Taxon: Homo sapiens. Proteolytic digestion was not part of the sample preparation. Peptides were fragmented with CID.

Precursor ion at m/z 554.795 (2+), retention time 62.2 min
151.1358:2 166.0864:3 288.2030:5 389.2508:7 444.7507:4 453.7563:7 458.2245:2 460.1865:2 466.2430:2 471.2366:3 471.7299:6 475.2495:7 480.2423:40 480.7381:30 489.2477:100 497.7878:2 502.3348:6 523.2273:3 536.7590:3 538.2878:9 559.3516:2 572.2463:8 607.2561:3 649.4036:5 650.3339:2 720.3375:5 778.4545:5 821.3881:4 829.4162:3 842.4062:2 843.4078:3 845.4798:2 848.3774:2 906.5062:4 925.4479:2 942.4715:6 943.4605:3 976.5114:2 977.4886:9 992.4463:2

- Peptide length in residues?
  A total of 9 residues.

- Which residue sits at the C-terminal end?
  It is leucine or isoleucine (L/I).

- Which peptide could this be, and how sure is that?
  AMQEFLTRL [99%]

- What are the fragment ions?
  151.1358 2 n/a
166.0864 3 n/a
288.2030 5 y2
389.2508 7 y3
444.7507 4 y7-H2O^2
453.7563 7 y7^2
458.2245 2 n/a
460.1865 2 b4
466.2430 2 n/a
471.2366 3 n/a
471.7299 6 n/a
475.2495 7 n/a
480.2423 40 b8-H2O^2
480.7381 30 b8-NH3^2
489.2477 100 b8^2
497.7878 2 n/a
502.3348 6 y4
523.2273 3 n/a
536.7590 3 n/a
538.2878 9 n/a
559.3516 2 n/a
572.2463 8 n/a
607.2561 3 b5
649.4036 5 y5
650.3339 2 n/a
720.3375 5 b6
778.4545 5 n/a
821.3881 4 b7
829.4162 3 n/a
842.4062 2 n/a
843.4078 3 n/a
845.4798 2 n/a
848.3774 2 n/a
906.5062 4 y7
925.4479 2 n/a
942.4715 6 n/a
943.4605 3 n/a
976.5114 2 n/a
977.4886 9 b8
992.4463 2 n/a

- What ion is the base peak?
  m/z 489.2477 is labelled b8^2, which refers to the first 8 residues (AMQEFLTR), charge 2+.

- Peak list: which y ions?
  y2, y3, y4, y5 and y7.